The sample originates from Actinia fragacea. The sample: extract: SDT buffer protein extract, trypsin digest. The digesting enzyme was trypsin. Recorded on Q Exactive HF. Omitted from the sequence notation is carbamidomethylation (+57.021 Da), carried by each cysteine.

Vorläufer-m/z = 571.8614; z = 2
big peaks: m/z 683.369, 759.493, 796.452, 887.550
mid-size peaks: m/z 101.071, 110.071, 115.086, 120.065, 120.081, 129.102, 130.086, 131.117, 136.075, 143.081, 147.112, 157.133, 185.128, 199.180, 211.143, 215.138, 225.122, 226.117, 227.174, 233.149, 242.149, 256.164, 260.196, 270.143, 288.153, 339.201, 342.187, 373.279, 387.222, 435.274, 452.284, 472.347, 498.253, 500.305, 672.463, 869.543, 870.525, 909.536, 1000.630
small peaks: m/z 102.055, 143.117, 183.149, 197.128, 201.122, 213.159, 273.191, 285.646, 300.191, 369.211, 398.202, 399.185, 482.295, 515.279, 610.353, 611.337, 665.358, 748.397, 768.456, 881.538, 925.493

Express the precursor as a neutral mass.
It is 1141.708 Da, since (m/z − 1.00728) × 2 gives that value.

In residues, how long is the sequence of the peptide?
11 residues in total.

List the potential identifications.
AALQSSLVILK
Conf.: high, 99%

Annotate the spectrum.
147.112 = y1, 260.196 = y2, 373.279 = y3, 472.347 = y4, 672.463 = y6, 759.493 = y7, 887.550 = y8, 1000.630 = y9, 143.081 = b2, 256.164 = b3, 129.102 = y1-H2O, 130.086 = y1-NH3, 869.543 = y8-H2O, 870.525 = y8-NH3, 435.274 = y8-H2O²⁺, 115.086 = a2, 270.143 = internal-SSL-H2O, 288.153 = internal-SSL, 300.191 = internal-SLV, 387.222 = internal-SSLV, 101.071 = imm Q

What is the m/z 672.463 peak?
Assignment for m/z 672.463: y6, i.e. the last 6 residues (SLVILK), charge 1+.